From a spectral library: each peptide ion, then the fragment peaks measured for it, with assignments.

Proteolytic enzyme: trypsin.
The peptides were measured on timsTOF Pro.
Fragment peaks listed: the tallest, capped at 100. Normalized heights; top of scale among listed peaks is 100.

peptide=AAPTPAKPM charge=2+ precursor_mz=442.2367
199.115; 2
247.110; 6 (y2)
248.099; 2
249.985; 1
264.992; 1
297.190; 14 (internal-PAK)
309.157; 1
314.095; 1
317.093; 2
327.117; 1
336.064; 1
356.119; 2
362.196; 2 (y7-H2O++)
367.194; 2 (internal-APTP)
371.202; 5 (y7++)
371.704; 7
373.631; 1
375.204; 7 (y3)
376.220; 1
380.153; 2
382.115; 3
394.238; 2
398.238; 4 (internal-TPAK)
408.217; 3
415.202; 1
419.204; 2
433.718; 3
437.078; 1
446.243; 2 (y4)
448.238; 1
477.277; 2
495.288; 9 (internal-PTPAK)
525.260; 2
538.207; 1
543.293; 100 (y5)
545.292; 5
571.288; 2
592.350; 1
600.318; 1
627.341; 2
644.340; 26 (y6)
651.378; 1
654.319; 12
664.282; 1
667.268; 2
684.300; 2
687.372; 2
696.321; 4
708.249; 2
723.372; 5
725.378; 2
741.388; 11 (y7)
743.401; 5
744.250; 1
756.303; 5
788.427; 2
825.485; 1
867.385; 11
882.404; 3
884.401; 20
893.298; 1
Confidence: very high

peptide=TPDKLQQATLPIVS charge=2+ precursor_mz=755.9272
211.146; 4
298.211; 4
332.139; 5
334.165; 4
341.179; 6 (internal-PDK)
395.192; 5
415.254; 67 (y4)
425.276; 4 (internal-TLPI)
442.241; 6
467.229; 8
469.311; 4
477.682; 4
484.253; 4
487.264; 8
499.276; 4
504.267; 6
519.242; 5
523.751; 8
526.311; 8
528.338; 14 (y5)
536.259; 7
539.798; 9 (b10-H2O++)
542.314; 10
548.804; 5 (b10++)
549.308; 13
554.309; 12
568.214; 5
572.340; 8
575.317; 17
587.259; 6
644.864; 7 (b12-H2O++)
651.311; 7
683.367; 19 (b6)
695.395; 13
701.432; 4
706.419; 5
710.381; 10 (internal-PDKLQQ)
715.371; 17
748.821; 4
751.419; 7
757.798; 4
758.374; 6
780.425; 10
783.459; 7
793.480; 6
795.419; 8
809.453; 4
810.373; 6
811.425; 33 (b7)
828.465; 9 (y8)
836.463; 5
865.430; 7 (b8-NH3)
882.473; 20 (b8)
892.357; 4
898.488; 7
936.335; 4
955.512; 5 (a9)
966.495; 5 (b9-NH3)
968.397; 7
968.535; 8
974.541; 4
981.537; 10
983.505; 30 (b9)
1031.518; 4
1036.415; 4
1049.586; 13
1050.565; 4
1052.566; 13
1058.469; 5
1068.600; 12 (a10)
1078.585; 34 (b10-H2O)
1079.567; 25 (b10-NH3)
1080.594; 6
1083.565; 4
1086.588; 6
1096.596; 100 (b10)
1099.620; 6
1129.506; 4
1156.610; 5
1175.656; 46 (b11-H2O)
1193.645; 84 (b11)
1195.678; 6
1196.660; 12
1213.638; 7
1279.733; 17
1281.634; 4
1289.713; 16 (b12-NH3)
1292.698; 14
1306.729; 64 (b12)
1308.742; 4
1326.716; 13
1360.770; 10
1377.828; 19
1405.790; 27 (b13)
1408.796; 9
1477.697; 6
1493.833; 5
1510.821; 94
1512.718; 35
2058.896; 4
Confidence: very high

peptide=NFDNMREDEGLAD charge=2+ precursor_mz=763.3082
234.120; 4 (a2)
249.120; 2
262.118; 6 (b2)
300.154; 1 (y3-H2O)
318.165; 1 (y3)
371.189; 2 (internal-EGLA)
374.129; 1
375.136; 1
405.131; 1
415.193; 1
435.197; 1
440.207; 1
474.152; 1
491.181; 4 (b4)
505.236; 1
511.696; 1 (b8++)
553.718; 2
562.223; 2
581.724; 3
595.725; 4 (b10-H2O++)
643.768; 4
648.783; 2
663.278; 3
687.780; 2 (b12-H2O++)
706.285; 2 (y12++)
718.276; 2
746.799; 1
748.290; 3 (y7)
753.278; 3
761.289; 3
778.319; 3 (b6)
803.365; 1
832.319; 3
876.374; 1
885.400; 2
891.332; 1
893.315; 2
904.400; 7 (y8)
907.369; 4 (b7)
930.330; 1
947.347; 10
955.419; 2
955.517; 1
964.386; 2
967.362; 2
992.436; 1
995.406; 3
1001.457; 2
1005.372; 2 (b8-NH3)
1016.450; 3
1022.398; 8 (b8)
1024.598; 2
1032.421; 2
1033.405; 3
1035.434; 4 (y9)
1037.409; 1
1045.404; 1
1047.378; 2
1059.446; 4
1060.420; 5
1077.380; 2
1094.422; 5
1104.404; 4
1111.560; 1
1117.443; 4
1123.457; 2
1132.448; 3 (y10-NH3)
1134.408; 10 (b9-NH3)
1149.482; 8 (y10)
1151.437; 19 (b9)
1173.442; 10
1176.496; 4
1179.500; 3
1181.449; 2
1186.480; 4
1189.448; 2
1191.440; 17 (b10-NH3)
1199.479; 1
1208.463; 100 (b10)
1210.592; 1
1217.477; 2
1247.441; 3
1264.508; 15 (y11)
1275.523; 10
1278.530; 6
1293.565; 63
1304.501; 23 (b11-NH3)
1321.543; 48 (b11)
1323.553; 3
1357.522; 8
1375.561; 11 (b12-NH3)
1392.581; 8 (b12)
1403.589; 4
1421.551; 1
1477.575; 4
1489.640; 4
1506.599; 3
1509.590; 9
1525.633; 59
1529.531; 3
Confidence: very high

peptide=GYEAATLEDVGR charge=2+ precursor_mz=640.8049
193.094; 1 (a2)
215.137; 1 (internal-TL)
220.110; 2
244.135; 1
265.121; 1
269.092; 2
271.171; 2
283.136; 1
294.114; 1
302.137; 1
310.139; 2
330.155; 2
331.208; 13 (y3)
332.119; 2 (b3-H2O)
335.172; 2
338.149; 3
346.144; 2
350.133; 13 (b3)
360.120; 1
364.152; 3
367.205; 1
373.168; 1 (internal-EAAT)
375.164; 2
379.198; 1
395.713; 1
412.715; 1
415.218; 2 (internal-ATLE)
416.291; 1
429.194; 2
431.148; 1
441.164; 5
446.232; 18 (y4)
447.213; 3
450.206; 3
453.184; 1
457.227; 4 (internal-LEDV)
463.197; 3
474.198; 2 (b5-H2O)
477.197; 1
487.177; 1
491.213; 1
492.204; 3 (b5)
498.245; 1
517.229; 1
531.247; 3
557.260; 2 (y5-H2O)
558.255; 4 (y5-NH3)
560.281; 1
560.724; 2
565.259; 1 (a6)
575.275; 35 (y5)
575.366; 1
578.275; 3
585.208; 2
593.258; 3 (b6)
600.262; 1
601.280; 3
612.297; 1 (y11++)
614.278; 2
616.274; 2
623.306; 1
631.796; 3 (parent-H2O++)
654.326; 1
657.282; 3
660.331; 2
670.331; 1
672.359; 2
679.298; 1
688.358; 50 (y6)
690.362; 1
695.300; 1
703.276; 1
706.343; 1 (b7)
751.288; 2
771.391; 5 (y7-H2O)
787.344; 3
789.406; 94 (y7)
791.409; 4
799.389; 2
811.355; 1
816.408; 2
833.354; 1
841.338; 10
842.433; 9 (y8-H2O)
845.458; 3
860.443; 100 (y8)
863.445; 1
867.296; 1
888.460; 1
913.473; 4 (y9-H2O)
915.474; 1
927.418; 7
931.478; 75 (y9)
1008.504; 3
1024.493; 10
1025.536; 2
1042.517; 12 (y10-H2O)
1043.211; 1
1060.528; 27 (y10)
1061.518; 2
Confidence: very high

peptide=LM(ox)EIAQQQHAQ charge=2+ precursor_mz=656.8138
244.105; 3
249.085; 2
259.079; 4
261.127; 12 (b2)
277.086; 3 (internal-M(ox)E)
298.137; 3
327.174; 3
328.160; 1 (internal-AQQ)
353.657; 1
355.170; 17 (y3)
362.170; 1 (a3)
390.167; 28 (b3)
405.709; 3
418.160; 6
439.255; 2 (b4-CH4SO)
439.738; 2
441.242; 3 (internal-IAQQ)
443.192; 1
448.191; 2
463.188; 1
466.199; 3 (y4-NH3)
475.254; 10 (a4)
477.214; 2
483.227; 8 (y4)
503.252; 15 (b4)
529.264; 3
567.222; 3
571.307; 2
574.285; 6 (b5)
577.255; 2
585.265; 2
591.280; 4
593.282; 11
594.276; 7
611.285; 18 (y5)
617.303; 5
626.817; 3
639.295; 3
647.295; 2
647.799; 2 (parent-H2O++)
651.318; 4
664.315; 9
673.357; 10
679.373; 2
681.316; 3
702.340; 3 (b6)
704.320; 5
706.346; 4
717.321; 2
721.339; 4
722.329; 15 (y6-NH3)
722.445; 2
739.346; 34 (y6)
742.352; 1
748.356; 1
749.373; 2
775.346; 5
793.355; 4 (y7-NH3)
810.379; 86 (y7)
811.500; 2
816.326; 3
828.372; 2
830.404; 4 (b7)
835.399; 5
844.353; 2
847.428; 3
888.413; 1
890.424; 2
902.455; 1
906.444; 8 (y8-NH3)
923.467; 32 (y8)
934.440; 3
941.463; 3
958.466; 4 (b8)
972.471; 1
992.463; 2
1003.536; 5
1032.546; 2
1033.475; 2
1034.496; 10 (y9-H2O)
1036.472; 4
1050.445; 4
1052.505; 62 (y9)
1054.504; 7
1080.417; 1
1081.510; 2
1085.467; 3
1095.519; 9 (b9)
1097.536; 10
1102.561; 3 (b10-CH4SO)
1149.483; 3
1164.538; 1
1165.553; 3
1199.545; 21 (y10)
1201.555; 2
1230.622; 14
1248.626; 40
1295.608; 20
1312.624; 100 (parent)
1315.657; 13
Confidence: very high

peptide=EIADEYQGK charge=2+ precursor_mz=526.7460
197.132; 1
215.136; 4 (a2)
292.133; 1
314.181; 2 (y3-H2O)
316.109; 3
316.186; 2
332.191; 6 (y3)
365.183; 6
387.675; 1
390.132; 1
411.185; 5 (b4-H2O)
429.184; 1
433.170; 3
451.180; 2
460.213; 2
478.230; 1 (y4-NH3)
479.178; 5 (internal-ADEY)
495.254; 19 (y4)
519.174; 1
536.197; 1 (internal-DEYQ)
540.227; 1 (b5-H2O)
577.202; 1
585.234; 2
589.229; 3
593.219; 3
593.316; 1
606.281; 7 (y5-H2O)
607.258; 3
608.259; 8
624.296; 26 (y5)
629.318; 3
686.260; 1
704.287; 2
721.310; 6
722.290; 3 (y6-NH3)
732.340; 2
739.320; 52 (y6)
741.325; 1
749.299; 3
775.341; 1
792.351; 4 (y7-H2O)
793.336; 8 (y7-NH3)
807.284; 1
810.358; 100 (y7)
820.345; 4
851.405; 2
860.407; 1
923.443; 4 (y8)
1015.382; 1
1619.895; 1
1622.414; 1
Confidence: very high